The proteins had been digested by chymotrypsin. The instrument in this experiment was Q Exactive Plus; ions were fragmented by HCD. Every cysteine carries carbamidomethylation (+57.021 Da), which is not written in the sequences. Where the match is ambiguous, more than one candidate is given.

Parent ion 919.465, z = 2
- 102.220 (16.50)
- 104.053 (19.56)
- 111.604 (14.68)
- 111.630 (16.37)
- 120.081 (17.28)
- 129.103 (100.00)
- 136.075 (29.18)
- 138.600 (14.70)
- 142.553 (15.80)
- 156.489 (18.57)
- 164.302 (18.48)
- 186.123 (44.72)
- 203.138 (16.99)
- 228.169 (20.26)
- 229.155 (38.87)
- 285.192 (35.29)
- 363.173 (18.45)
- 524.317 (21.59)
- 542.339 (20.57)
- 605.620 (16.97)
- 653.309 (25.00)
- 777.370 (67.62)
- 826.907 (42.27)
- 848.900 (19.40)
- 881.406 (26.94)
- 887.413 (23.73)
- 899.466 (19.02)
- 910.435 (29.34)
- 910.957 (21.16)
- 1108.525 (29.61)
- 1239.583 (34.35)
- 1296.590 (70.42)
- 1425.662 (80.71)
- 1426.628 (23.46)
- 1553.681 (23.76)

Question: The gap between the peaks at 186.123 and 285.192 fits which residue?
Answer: The step is 99.069; valine (V) has residue mass 99.068 and matches it.

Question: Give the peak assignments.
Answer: {"immonium M": 104.053, "immonium F": 120.081, "b2": 186.123, "int. KV": 228.169, "b3": 285.192, "b5-18": 524.317, "b5": 542.339, "y5": 653.309, "y13^2+": 777.370, "y14^2+": 826.907, "y7": 881.406, "parent-17^2+": 910.957, "y9": 1108.525, "y10": 1239.583, "y11": 1296.590, "y12": 1425.662}

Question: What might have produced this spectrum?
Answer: GKVKEGMNIVEAMERF, probability 99%